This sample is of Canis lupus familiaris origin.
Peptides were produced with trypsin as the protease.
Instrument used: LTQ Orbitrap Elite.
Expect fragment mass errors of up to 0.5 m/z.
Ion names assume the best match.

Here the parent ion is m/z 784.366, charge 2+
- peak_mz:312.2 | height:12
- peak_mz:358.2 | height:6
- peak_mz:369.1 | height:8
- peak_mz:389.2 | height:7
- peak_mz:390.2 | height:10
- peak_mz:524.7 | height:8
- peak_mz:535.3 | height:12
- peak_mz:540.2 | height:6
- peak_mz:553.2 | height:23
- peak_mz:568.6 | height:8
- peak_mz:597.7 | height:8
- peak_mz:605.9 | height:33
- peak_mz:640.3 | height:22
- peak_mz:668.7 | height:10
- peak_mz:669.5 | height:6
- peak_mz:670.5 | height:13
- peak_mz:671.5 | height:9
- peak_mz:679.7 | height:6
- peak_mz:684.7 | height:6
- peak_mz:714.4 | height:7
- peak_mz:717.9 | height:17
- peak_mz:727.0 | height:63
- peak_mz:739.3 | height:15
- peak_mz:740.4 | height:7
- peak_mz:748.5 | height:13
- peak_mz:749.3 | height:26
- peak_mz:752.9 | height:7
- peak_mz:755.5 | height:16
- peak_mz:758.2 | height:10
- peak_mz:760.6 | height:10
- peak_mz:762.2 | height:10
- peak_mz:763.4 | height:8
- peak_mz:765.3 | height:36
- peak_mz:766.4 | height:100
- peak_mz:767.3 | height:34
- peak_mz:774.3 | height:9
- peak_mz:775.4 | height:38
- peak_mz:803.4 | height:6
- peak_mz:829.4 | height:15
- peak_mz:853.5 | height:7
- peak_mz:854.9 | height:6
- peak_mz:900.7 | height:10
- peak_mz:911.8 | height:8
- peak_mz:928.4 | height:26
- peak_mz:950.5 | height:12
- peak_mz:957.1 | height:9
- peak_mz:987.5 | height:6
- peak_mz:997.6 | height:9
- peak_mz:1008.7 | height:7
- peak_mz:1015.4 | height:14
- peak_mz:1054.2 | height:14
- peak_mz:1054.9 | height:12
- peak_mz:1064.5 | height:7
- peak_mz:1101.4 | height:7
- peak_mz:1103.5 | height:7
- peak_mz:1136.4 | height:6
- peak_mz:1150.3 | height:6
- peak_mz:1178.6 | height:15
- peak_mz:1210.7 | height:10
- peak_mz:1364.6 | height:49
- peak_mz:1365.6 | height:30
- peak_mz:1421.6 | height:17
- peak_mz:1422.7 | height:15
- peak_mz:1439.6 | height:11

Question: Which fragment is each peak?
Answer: {"358.2": "b3", "390.2": "y4", "535.3": "y5-H2O", "553.2": "y5", "605.9": "y11++", "640.3": "y6", "670.5": "y12++", "717.9": "y13-H2O++", "727.0": "y13++", "739.3": "y7", "740.4": "y7 isotope", "775.4": "precursor-H2O++", "829.4": "b7", "928.4": "b8", "987.5": "a9", "1015.4": "b9", "1136.4": "y10-NH3", "1178.6": "b10", "1210.7": "y11", "1364.6": "b12", "1365.6": "b12 isotope", "1421.6": "b13", "1422.7": "b13 isotope"}

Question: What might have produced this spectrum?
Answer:
1. DLEGEREVSYGEGK: 0.99

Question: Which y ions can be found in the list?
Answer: y4, y5, y6, y7, y11, y12 and y13.

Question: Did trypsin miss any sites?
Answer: Yes; the enzyme missed 1, after R6.